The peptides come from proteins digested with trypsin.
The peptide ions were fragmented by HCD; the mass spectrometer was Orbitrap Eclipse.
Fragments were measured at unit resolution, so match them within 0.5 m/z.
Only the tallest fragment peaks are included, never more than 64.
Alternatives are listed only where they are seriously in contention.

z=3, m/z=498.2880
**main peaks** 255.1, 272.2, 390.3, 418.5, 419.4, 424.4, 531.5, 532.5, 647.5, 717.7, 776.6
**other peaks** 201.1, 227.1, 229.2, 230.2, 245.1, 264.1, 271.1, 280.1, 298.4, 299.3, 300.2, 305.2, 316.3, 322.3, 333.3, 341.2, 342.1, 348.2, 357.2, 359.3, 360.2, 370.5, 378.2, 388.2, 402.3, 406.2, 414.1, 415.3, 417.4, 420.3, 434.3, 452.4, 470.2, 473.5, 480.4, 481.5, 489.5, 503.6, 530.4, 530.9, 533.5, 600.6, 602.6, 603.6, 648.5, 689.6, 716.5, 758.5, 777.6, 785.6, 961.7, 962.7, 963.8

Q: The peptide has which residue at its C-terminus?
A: R, arginine.

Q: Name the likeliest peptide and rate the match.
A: [TMTpro]-IIWEDIFPR, probability 0.99

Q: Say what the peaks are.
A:
  272.2 y2
  402.3 y3-NH3
  418.5 b1
  419.4 y3
  420.3 y3 isotope
  503.6 a2
  531.5 b2
  647.5 y5
  648.5 y5 isotope
  689.6 a3
  717.7 b3
  758.5 y6-H2O
  776.6 y6
  777.6 y6 isotope
  961.7 b5
  962.7 y7
  963.8 y7 isotope

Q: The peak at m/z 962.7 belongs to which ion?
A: The identity of the m/z 962.7 peak is y7: the last 7 residues (WEDIFPR), charge 1+.

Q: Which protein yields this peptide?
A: Glycogen debranching enzyme (Agl, F8VPN4), residues 287 to 295.